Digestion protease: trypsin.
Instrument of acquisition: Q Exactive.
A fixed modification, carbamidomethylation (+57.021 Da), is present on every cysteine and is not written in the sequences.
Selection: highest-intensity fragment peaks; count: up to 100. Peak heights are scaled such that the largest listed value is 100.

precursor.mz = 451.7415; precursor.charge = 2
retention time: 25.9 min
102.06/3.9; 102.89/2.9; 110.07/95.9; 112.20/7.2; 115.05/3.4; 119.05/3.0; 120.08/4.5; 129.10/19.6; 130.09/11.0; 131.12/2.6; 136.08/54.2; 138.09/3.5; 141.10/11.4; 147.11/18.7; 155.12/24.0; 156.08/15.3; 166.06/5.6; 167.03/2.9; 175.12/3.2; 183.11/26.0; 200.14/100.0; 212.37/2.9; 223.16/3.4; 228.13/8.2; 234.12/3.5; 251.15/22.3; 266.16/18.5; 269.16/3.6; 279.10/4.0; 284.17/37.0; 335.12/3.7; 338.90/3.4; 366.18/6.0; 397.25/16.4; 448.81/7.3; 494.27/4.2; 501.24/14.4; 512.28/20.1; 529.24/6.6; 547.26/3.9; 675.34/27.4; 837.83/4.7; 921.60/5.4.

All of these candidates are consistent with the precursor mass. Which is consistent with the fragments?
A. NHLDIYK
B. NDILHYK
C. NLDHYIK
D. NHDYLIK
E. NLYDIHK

(E)

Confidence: 99%
Peak identities: 147.11 y1 +K; 284.17 y2 +H; 397.25 y3 +I; 512.28 y4 +D; 675.34 y5 +Y; 228.13 b2 +NL; 129.10 y1-18; 130.09 y1-17; 266.16 y2-18; 494.27 y4-18; 200.14 a2; 223.16 int IH-28; 251.15 int IH; 279.10 int YD; 366.18 int DIH; 529.24 int YDIH; 110.07 Imm-H; 136.08 Imm-Y